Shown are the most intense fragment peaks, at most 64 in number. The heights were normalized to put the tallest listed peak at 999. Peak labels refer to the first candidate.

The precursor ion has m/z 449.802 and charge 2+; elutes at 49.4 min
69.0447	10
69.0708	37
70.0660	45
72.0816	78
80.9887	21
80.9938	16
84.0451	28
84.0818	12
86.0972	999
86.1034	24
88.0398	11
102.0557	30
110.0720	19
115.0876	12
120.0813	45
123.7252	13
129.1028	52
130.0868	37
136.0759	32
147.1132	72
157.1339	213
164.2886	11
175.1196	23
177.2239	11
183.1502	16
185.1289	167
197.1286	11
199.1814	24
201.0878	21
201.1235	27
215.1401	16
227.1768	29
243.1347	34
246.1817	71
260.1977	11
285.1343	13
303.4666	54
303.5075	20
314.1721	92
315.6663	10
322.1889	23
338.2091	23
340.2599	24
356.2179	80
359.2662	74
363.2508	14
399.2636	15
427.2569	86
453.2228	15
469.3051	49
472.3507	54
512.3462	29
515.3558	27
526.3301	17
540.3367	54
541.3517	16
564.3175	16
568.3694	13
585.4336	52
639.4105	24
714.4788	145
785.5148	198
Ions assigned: y1 = 147.1132; y2 = 246.1817; y3 = 359.2662; y4 = 472.3507; y5 = 585.4336; y6 = 714.4788; y7 = 785.5148; b2 = 185.1289; b3 = 314.1721; b4 = 427.2569; b5 = 540.3367; y1-H2O = 129.1028; y1-NH3 = 130.0868; a2 = 157.1339; a4 = 399.2636; a5 = 512.3462; int. LL-CO = 199.1814; int. AE = 201.0878; int. EL-CO = 215.1401; int. LL = 227.1768; int. EL = 243.1347; int. ELL-H2O = 338.2091; int. LLL = 340.2599; int. ELL = 356.2179; int. ELLL = 469.3051; imm. V = 72.0816; imm. E-H2O = 84.0451; imm. K-NH3 = 84.0818; imm. L/I = 86.0972; imm. E = 102.0557
Suggested sequence: IAELLLVK (confident)
Molecular formula: C43H79N9O11
Intensity explained: 81%
Cleavages seen: 7 of 7
Neutral mass: 897.589 Da
Order taken from the database: none

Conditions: Source species: Drosophila melanogaster. Experimental condition: material: cultured cells; medium: Schneider's Drosophila medium; time: 48 h. For digestion, trypsin was used. Setup: Q Exactive HF, HCD.